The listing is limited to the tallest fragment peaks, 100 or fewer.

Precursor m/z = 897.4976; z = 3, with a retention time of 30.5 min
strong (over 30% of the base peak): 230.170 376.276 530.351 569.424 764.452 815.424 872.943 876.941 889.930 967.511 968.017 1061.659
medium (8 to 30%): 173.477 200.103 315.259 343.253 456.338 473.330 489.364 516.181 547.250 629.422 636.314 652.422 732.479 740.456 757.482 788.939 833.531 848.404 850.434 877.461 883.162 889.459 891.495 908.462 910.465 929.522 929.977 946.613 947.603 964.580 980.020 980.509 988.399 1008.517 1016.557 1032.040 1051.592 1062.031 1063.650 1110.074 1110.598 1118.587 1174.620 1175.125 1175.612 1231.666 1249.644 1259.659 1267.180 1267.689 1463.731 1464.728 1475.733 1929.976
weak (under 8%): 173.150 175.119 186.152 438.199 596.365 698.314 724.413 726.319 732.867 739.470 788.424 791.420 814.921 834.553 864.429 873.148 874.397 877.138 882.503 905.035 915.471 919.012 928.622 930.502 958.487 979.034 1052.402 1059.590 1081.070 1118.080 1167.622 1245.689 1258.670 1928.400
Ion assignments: 230.170 (whole tag) | 315.259 (a1+) | 343.253 (b1+) | 376.276 (y1+) | 456.338 (b2+) | 473.330 (y2+) | 530.351 (y3+) | 569.424 (b3+) | 629.422 (y4+) | 732.479 (b4+) | 740.456 (y5-NH3+) | 757.482 (y5+) | 788.424 (b12++) | 815.424 (y14++) | 833.531 (b5+) | 864.429 (y15-NH3++) | 872.943 (y15++) | 891.495 (precursor-H2O+++) | 928.622 (b6-H2O+) | 929.522 (y7+) | 946.613 (b6+) | 958.487 (b16-H2O++) | 967.511 (b16++) | 968.017 (b16++ M+1) | 980.020 (y17++) | 1016.557 (y8+) | 1061.659 (b7+) | 1081.070 (b18++) | 1118.080 (y19++) | 1174.620 (y20++) | 1175.125 (y20++ M+1)
Candidate: (tmt)-LLLYTLN(deam)GGRDEVSGDQVGPK(tmt) (confidence 99%)
Modified residues: a TMT 6/10/11-plex tag on the N-terminus, deamidation on N7 and a TMT 6/10/11-plex tag on K21
Theoretical neutral mass: 2689.4692 Da
Precursor error: +0.6 ppm
Share of listed intensity explained: 46%
Bond coverage: 15 of 20
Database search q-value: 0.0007

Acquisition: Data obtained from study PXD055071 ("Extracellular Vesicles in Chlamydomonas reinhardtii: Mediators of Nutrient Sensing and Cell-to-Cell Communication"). organism=Chlamydomonas reinhardtii. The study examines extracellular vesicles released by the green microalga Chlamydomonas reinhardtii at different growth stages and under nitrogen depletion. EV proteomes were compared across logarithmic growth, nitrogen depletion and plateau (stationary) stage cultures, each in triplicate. Sample conditions: material: extracellular vesicles from culture medium. Protein digestion was performed with trypsin. Fragmentation was carried out by HCD, with Orbitrap Fusion as the instrument.